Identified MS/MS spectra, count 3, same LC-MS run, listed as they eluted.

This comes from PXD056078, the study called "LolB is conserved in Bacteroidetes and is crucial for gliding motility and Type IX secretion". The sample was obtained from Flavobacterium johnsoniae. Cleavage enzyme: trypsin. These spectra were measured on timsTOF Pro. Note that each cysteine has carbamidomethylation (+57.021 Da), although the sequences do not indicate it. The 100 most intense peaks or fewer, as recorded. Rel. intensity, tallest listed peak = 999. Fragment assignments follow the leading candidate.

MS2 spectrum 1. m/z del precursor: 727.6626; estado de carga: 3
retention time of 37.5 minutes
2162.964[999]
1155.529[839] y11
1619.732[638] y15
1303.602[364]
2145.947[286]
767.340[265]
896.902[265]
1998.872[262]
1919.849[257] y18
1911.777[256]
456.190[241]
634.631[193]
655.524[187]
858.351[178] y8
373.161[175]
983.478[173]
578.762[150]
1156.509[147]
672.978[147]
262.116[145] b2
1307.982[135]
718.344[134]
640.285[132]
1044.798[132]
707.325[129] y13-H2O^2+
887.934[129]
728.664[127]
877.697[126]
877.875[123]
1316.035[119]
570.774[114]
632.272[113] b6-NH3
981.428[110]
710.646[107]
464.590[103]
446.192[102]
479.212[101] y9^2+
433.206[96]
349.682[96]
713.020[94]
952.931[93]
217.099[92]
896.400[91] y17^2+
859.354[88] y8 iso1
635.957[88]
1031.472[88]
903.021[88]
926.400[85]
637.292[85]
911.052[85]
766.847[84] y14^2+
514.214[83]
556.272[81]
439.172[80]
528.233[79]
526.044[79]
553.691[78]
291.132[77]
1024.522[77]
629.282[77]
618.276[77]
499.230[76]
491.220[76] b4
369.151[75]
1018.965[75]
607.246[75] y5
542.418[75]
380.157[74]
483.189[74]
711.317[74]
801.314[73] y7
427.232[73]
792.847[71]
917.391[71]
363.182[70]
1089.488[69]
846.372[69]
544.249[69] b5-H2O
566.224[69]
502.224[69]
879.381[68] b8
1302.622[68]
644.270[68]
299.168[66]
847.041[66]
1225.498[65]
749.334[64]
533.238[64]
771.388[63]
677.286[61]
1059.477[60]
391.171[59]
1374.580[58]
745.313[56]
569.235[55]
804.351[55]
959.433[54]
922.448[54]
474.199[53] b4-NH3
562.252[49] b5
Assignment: FNQTASTEFPTVGGHDAMDR
Confidence: confident
Molecular formula: C92H137N27O33S; Monoisotopic mass: 2179.9593 Da; Mass error: +3.1 ppm; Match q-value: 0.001; Source protein: Outer membrane protein beta-barrel domain-containing protein (BKM63_07515, A0A1J7CAI1); Measured neutral mass: 2179.966 Da

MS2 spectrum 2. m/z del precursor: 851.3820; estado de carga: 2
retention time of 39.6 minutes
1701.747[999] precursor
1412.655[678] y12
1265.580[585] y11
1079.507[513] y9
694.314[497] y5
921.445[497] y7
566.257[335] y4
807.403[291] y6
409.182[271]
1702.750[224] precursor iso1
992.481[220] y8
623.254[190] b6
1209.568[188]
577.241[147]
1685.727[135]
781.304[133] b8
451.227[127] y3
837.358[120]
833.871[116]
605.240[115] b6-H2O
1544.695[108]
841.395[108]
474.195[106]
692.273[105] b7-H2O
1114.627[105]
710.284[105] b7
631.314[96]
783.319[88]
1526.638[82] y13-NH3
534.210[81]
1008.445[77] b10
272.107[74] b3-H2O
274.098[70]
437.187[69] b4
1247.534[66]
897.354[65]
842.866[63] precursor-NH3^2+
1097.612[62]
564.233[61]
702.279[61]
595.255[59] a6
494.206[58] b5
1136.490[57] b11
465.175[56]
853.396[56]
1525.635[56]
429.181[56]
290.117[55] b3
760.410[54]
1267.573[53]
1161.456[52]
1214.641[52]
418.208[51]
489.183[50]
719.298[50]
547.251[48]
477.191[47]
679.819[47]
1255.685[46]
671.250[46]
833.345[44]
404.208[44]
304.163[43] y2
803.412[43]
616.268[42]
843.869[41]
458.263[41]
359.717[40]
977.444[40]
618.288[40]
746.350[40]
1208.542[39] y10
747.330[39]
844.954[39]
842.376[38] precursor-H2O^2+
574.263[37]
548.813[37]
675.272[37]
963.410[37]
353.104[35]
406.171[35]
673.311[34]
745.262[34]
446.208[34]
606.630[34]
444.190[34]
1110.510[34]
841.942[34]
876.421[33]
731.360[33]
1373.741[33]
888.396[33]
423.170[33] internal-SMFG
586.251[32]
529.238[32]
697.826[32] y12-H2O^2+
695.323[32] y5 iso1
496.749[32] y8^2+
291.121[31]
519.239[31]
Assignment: ASMFGESANLQDFER
Confidence: confident
Molecular formula: C72H108N20O26S; Monoisotopic mass: 1700.7464 Da; Mass error: +1.8 ppm; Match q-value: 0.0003; Source protein: DUF3300 domain-containing protein (SAMN05444388_102334, A0A1M5J0N9); Measured neutral mass: 1700.749 Da

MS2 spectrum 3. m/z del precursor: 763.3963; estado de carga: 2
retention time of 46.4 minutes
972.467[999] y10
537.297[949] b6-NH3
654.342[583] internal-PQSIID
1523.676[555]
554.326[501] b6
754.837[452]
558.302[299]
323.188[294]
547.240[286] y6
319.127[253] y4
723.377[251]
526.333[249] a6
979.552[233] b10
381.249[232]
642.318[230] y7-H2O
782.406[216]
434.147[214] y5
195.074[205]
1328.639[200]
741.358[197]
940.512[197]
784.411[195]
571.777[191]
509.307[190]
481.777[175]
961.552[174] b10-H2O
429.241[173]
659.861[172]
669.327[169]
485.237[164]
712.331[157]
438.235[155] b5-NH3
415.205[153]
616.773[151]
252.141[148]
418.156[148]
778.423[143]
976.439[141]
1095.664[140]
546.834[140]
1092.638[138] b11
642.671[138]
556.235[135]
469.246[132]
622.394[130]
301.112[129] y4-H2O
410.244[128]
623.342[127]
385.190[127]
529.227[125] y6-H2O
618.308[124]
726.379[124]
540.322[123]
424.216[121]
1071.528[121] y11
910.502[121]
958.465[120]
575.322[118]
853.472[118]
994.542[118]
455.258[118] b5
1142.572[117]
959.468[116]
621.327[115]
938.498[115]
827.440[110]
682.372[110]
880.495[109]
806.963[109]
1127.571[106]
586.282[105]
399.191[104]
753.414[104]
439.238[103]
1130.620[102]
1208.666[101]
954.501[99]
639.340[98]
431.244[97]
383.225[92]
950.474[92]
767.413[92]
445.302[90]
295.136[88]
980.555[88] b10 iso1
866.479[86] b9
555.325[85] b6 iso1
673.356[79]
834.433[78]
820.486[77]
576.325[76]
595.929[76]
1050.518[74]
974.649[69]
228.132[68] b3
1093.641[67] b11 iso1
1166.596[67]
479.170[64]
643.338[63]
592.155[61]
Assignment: VGALNVPQSIIDAGGD
Confidence: probable
Molecular formula: C65H108N18O24; Monoisotopic mass: 1524.7784 Da; Mass error: -0.2 ppm; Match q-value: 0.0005; Source protein: Iron complex outermembrane recepter protein (SAMN05444388_101451, A0A1M5GK54); Measured neutral mass: 1524.778 Da